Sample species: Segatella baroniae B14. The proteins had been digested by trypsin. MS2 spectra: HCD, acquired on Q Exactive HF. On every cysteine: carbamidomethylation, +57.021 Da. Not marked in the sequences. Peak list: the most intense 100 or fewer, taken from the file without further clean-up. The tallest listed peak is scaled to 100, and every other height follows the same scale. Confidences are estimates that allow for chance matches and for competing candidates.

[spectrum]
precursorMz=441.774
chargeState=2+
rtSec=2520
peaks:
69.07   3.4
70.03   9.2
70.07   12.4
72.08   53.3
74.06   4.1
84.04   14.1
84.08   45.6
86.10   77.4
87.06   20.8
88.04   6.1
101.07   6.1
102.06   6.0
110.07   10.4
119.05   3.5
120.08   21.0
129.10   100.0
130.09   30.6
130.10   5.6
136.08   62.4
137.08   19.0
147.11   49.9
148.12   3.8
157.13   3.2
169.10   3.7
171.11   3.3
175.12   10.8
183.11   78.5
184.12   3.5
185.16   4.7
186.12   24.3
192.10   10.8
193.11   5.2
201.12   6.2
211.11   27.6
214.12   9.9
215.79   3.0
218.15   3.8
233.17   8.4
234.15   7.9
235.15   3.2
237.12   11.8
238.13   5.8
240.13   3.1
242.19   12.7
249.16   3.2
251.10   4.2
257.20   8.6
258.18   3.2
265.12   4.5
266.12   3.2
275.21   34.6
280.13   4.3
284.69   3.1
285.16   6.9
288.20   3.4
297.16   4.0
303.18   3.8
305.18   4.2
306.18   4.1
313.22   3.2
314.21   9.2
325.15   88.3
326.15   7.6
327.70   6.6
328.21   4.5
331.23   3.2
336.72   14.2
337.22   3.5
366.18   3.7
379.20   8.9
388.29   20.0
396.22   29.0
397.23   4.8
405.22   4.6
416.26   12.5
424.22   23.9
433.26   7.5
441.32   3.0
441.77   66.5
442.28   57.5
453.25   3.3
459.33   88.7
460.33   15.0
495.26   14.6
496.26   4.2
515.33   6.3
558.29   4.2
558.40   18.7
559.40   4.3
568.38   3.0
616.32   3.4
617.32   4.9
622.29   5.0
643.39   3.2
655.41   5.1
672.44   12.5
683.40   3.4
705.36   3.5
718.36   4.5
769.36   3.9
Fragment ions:
147.11  y1 +K
275.21  y2 +K
388.29  y3 +L
459.33  y4 +A
558.40  y5 +V
672.44  y6 +N
336.72  y6^2
211.11  b2 +(-17.03)-QV
325.15  b3 +N
424.22  b4 +V
495.26  b5 +A
129.10  y1-18
130.09  y1-17
257.20  y2-18
258.18  y2-17
441.32  y4-18
655.41  y6-17
328.21  y6-17^2
84.04  a1
183.11  a2
297.16  a3
396.22  a4
433.26  prec-17^2
441.77  prec^2
171.11  internal VA
186.12  internal VN-28
214.12  internal VN
242.19  internal LK
285.16  internal NVA
313.22  internal ALK
72.08  immonium V
84.08  immonium K-17
86.10  immonium L/I
87.06  immonium N
101.07  immonium Q
130.10  y1-18 iso1
148.12  y1 iso1
184.12  a2 iso1
326.15  b3 iso1
337.22  y6^2 iso1
397.23  a4 iso1
442.28  prec^2 iso1
460.33  y4 iso1
496.26  b5 iso1
559.40  y5 iso1
Candidate: (-17.03)-QVNVALKK
Match confidence: 99%
Runners-up: none
Calculated mass: 881.5335 Da
Explained intensity: 74%
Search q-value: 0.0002
Species: Segatella baroniae
Measured neutral mass: 881.533 Da
Stretches of unproven order: Q1-V2